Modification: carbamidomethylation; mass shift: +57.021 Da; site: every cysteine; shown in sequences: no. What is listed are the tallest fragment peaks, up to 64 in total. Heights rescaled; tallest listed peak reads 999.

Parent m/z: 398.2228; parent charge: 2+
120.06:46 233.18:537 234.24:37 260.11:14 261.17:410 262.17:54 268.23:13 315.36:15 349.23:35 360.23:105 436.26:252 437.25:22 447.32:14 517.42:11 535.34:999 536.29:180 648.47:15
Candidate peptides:
1. FIVSSSR 99%
Modifications: none
Molecular formula: C35H58N10O11
Calculated mass: 794.4287 Da
Explained intensity: 95%
Cleavages seen: 4 of 6
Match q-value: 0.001
Precursor neutral mass: 794.431 Da
Annotation:
262.17  y2
349.23  y3
436.26  y4
535.34  y5
261.17  b2
360.23  b3
447.32  b4
233.18  a2
437.25  y4 iso1
536.29  y5 iso1

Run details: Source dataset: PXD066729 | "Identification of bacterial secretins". Sample details: organism: Microcoleus autumnalis (Phormidium autumnale); material: cell envelope. Digested with trypsin. MS/MS on LTQ Orbitrap Elite, fragmentation by CID. The fragment scans are low resolution (about ±0.5 m/z).